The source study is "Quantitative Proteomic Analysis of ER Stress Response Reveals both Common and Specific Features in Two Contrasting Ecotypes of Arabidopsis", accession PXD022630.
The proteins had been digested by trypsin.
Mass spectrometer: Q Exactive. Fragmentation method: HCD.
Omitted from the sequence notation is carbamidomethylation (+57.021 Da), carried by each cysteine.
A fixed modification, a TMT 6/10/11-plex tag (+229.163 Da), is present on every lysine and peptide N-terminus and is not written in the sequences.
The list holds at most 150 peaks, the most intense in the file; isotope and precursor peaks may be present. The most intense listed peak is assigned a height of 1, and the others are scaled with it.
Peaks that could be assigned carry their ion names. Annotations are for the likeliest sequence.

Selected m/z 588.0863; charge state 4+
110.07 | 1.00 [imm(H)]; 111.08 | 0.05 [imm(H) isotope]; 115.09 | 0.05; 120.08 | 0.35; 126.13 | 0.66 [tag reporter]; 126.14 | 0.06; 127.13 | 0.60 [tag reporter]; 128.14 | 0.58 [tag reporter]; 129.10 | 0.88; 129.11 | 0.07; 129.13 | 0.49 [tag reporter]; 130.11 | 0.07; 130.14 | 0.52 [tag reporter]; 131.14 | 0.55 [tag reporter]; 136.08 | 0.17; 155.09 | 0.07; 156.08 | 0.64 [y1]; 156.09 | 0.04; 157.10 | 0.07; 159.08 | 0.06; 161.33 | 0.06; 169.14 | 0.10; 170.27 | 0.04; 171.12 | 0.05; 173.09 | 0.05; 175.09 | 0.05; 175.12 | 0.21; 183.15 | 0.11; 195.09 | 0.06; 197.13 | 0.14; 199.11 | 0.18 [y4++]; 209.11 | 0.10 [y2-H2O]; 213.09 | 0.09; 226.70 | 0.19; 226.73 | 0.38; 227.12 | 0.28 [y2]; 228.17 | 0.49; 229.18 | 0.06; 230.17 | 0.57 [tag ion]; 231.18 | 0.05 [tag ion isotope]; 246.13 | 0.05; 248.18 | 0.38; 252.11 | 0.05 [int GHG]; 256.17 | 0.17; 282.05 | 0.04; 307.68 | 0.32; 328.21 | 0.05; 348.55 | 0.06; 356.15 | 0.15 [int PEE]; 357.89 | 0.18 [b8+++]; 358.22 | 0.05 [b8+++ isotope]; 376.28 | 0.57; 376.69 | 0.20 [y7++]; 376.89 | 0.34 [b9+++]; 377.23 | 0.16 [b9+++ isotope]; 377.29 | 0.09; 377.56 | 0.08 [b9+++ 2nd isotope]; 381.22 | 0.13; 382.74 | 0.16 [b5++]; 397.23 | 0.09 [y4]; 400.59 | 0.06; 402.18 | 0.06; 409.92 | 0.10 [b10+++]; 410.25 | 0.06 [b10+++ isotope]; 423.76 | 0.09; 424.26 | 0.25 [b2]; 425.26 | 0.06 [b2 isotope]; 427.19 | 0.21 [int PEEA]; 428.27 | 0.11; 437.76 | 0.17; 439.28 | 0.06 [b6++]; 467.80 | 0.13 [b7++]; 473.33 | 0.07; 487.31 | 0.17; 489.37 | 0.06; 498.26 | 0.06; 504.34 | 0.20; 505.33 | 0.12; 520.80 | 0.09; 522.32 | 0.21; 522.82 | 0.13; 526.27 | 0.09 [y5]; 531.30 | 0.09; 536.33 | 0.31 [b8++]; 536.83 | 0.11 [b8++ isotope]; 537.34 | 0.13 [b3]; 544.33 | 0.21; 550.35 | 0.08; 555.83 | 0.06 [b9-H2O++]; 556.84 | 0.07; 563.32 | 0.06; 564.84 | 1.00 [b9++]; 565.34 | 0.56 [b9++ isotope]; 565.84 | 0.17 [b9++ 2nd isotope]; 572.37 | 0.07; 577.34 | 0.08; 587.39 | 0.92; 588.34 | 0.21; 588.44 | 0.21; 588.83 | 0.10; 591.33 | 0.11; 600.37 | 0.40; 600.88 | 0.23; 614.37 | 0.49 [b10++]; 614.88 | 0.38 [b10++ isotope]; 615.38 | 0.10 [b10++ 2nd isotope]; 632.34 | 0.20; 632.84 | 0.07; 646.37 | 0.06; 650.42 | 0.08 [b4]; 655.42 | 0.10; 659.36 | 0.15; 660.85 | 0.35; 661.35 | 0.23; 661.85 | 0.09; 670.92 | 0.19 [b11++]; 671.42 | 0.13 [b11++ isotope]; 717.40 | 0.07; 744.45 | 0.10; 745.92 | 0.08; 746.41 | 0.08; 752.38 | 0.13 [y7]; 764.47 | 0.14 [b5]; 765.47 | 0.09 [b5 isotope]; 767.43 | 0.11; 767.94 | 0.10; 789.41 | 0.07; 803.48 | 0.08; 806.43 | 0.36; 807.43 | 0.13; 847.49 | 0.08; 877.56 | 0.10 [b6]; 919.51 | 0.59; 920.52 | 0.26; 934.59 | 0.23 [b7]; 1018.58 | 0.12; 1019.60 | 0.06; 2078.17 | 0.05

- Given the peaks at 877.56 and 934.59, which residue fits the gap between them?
  gap=57.03; residue=glycine (G); residue mass=57.02

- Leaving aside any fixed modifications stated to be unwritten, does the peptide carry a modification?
  None.

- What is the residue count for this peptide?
  It has 21 residues.

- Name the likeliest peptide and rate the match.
  #1 GHILNLGHGVLVGTPEEAVAH: confident, 99%

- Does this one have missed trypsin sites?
  Missed sites: 0.

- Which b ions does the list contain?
  b2, b3, b4, b5, b6, b7, b8, b9, b10 and b11.